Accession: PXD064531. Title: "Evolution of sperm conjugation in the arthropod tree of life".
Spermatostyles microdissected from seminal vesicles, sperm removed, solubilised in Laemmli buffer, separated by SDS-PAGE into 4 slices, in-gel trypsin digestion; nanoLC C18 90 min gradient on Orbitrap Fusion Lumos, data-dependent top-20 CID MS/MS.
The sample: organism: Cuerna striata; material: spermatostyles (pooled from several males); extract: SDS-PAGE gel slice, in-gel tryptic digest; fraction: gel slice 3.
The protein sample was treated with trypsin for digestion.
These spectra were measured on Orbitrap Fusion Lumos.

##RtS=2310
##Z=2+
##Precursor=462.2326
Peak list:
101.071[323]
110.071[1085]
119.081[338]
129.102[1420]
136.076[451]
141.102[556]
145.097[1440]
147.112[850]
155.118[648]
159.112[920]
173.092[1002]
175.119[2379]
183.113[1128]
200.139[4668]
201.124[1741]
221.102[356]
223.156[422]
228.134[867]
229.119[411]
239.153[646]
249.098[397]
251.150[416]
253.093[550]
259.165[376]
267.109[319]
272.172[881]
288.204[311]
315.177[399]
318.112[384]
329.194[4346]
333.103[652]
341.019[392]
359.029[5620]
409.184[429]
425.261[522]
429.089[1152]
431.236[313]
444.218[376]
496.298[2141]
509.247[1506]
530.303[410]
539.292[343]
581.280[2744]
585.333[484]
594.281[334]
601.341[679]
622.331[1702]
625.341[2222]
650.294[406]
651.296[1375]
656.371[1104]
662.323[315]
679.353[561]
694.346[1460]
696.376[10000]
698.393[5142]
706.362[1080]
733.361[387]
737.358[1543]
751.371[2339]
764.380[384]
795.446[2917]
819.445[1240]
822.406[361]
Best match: TAELGNYR
How sure: 90%
Modifications: none
Elemental formula: C39H62N12O14
Precursor mass error: -0.2 ppm
Matched intensity: 14%
Observed mass: 922.451 Da
Order not shown by the fragments: G5-Y7
Annotated peaks:
y1 175.119
y4 509.247
y5 622.331
y6 751.371
y7 822.406
b2 173.092
y6-H2O 733.361
a2 145.097
imm. Y 136.076
Probable second peptide in the scan: NIAEAHLR, 2+, precursor 462.26. Ions: b2 228.134, y2 288.204, y3 425.261, y4 496.298, y5 625.341, y6 696.376